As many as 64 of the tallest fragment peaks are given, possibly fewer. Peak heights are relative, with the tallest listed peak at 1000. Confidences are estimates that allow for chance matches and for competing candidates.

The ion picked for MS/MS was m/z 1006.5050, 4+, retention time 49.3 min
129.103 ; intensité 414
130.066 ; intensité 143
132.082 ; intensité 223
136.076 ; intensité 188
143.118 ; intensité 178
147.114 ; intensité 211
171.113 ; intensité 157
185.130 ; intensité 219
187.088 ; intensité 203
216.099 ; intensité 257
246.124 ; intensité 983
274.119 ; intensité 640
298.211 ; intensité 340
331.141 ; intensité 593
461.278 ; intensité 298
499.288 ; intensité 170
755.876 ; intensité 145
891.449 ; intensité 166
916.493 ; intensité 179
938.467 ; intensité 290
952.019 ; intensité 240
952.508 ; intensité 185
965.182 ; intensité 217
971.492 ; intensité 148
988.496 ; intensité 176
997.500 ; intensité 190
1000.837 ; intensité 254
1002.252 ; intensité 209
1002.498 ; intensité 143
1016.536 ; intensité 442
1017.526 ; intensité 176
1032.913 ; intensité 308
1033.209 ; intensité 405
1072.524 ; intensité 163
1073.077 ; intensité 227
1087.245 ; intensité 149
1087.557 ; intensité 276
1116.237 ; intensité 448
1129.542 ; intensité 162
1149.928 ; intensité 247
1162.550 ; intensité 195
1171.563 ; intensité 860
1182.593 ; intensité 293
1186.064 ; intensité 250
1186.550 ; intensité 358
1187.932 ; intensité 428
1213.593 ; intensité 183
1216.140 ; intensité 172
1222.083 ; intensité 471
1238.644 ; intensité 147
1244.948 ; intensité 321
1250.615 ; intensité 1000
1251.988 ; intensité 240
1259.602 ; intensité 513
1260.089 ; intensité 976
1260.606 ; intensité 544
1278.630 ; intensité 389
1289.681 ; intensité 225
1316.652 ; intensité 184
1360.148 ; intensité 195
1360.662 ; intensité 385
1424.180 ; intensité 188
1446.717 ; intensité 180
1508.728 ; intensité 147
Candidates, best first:
1. SWGMNTSYGFGEKFTNAIEAGKSLNEAIKEEIEMIK	0.90
Mods: none; Precursor error: +11.6 ppm; Share of listed intensity explained: 36%; Bonds covered: 13 of 35; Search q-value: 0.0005; Taxon: Methanococcus maripaludis; Neutral mass: 4021.991 Da; Order taken from the database: S1-W2, S7-K13, T15-A17, G21-K29, E30-I35
Interpreted peaks: y34+++ = 1250.62, a2+ = 246.12, b2+ = 274.12, b3+ = 331.14, y30+++ = 1116.24, y18++ = 1016.54, y32+++ = 1187.93, y1-H2O+ = 129.10, y31+++ = 1149.93, y17++ = 952.02, y19++ = 1073.08, y23++ = 1289.68, y1+ = 147.11, prec-NH3++++ = 1002.25, Imm-Y = 136.08, y16++ = 916.49, y22++ = 1216.14, y7+ = 891.45, prec-NH3++++ 13C = 1002.50

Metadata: The study's record names Nitratidesulfovibrio vulgaris str. Hildenborough and Methanococcus maripaludis S2. The sample: treatment: monoculture; material: whole cells; medium: CCMA medium, anaerobic, 37 °C; time: stationary phase. The enzyme used for digestion was trypsin. The fragmentation method was HCD, and the measurements were made on Orbitrap Exploris 480.